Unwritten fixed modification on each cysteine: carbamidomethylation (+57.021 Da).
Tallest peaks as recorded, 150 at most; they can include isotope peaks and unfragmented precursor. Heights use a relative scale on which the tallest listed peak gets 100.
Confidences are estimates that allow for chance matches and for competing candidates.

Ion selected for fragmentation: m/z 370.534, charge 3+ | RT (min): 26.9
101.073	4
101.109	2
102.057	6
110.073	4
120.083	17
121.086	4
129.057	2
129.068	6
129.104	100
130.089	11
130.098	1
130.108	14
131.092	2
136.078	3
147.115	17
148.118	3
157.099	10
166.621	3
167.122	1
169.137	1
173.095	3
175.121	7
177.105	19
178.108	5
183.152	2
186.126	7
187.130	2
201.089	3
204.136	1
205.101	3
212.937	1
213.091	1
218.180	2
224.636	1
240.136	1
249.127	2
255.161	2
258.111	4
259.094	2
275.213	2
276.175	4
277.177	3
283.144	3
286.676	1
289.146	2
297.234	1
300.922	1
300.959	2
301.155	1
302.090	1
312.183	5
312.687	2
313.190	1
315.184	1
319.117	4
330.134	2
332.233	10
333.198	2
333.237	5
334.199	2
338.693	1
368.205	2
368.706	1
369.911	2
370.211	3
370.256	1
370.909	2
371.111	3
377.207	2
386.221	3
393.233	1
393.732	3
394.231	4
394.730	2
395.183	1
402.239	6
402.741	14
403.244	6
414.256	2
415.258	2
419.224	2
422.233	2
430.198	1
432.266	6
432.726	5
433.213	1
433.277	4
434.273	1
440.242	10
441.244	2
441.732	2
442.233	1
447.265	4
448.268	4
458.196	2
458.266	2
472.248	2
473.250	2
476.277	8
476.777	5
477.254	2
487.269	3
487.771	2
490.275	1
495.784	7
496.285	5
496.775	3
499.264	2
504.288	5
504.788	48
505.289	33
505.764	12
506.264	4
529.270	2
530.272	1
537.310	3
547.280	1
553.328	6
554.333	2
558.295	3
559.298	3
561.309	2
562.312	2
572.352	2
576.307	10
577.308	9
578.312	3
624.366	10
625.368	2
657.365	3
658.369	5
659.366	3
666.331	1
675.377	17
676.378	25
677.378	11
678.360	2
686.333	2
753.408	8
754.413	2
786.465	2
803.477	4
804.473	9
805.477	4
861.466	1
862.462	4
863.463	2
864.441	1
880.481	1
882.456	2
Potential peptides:
* VGAEEAIQHR (0.99)
PTMs: none | Calculated mass: 1108.5625 Da | Bond coverage: 9 of 9 | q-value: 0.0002 | Protein: D-alanine aminotransferase (dat, A0A7Z8CYZ4)
Assignments: y1 +R at 175.121 | y2 +H at 312.183 | y3 +Q at 440.242 | y4 +I at 553.328 | y5 +A at 624.366 | y6 +E at 753.408 | y6++ at 377.207 | y7 +E at 882.456 | y7++ at 441.732 | y8++ +A at 477.254 | y9++ +G at 505.764 | b2 +VG at 157.099 | y3-H2O at 422.233 | y6-H2O++ at 368.205 | y7-H2O at 864.441 | y7-H2O++ at 432.726 | y7-NH3++ at 433.213 | a2 at 129.104 | int. GAE at 258.111 | int. AIQ at 313.190 | int. AEE at 330.134 | int. EAIQ at 442.233 | Imm-Q at 101.073 | Imm-E at 102.057 | Imm-H at 110.073 | a2 iso1 at 130.108 | y6-H2O++ iso1 at 368.706 | y3 iso1 at 441.244 | y9++ iso1 at 506.264 | y4 iso1 at 554.333 | y5 iso1 at 625.368 | y6 iso1 at 754.413
Probable second peptide in the scan: VGFKVEDGKK/3 at m/z 369.55, with y1 at 147.115 | y2 at 275.213 | y3 at 332.233 | b4 at 432.266 | y4 at 447.265 | y5 at 576.307 | y6 at 675.377 | y7 at 803.477

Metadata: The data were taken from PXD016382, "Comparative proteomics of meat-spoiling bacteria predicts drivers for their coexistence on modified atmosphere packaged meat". The digest was prepared with trypsin. Precursors were fragmented using HCD; instrument: Q Exactive HF-X.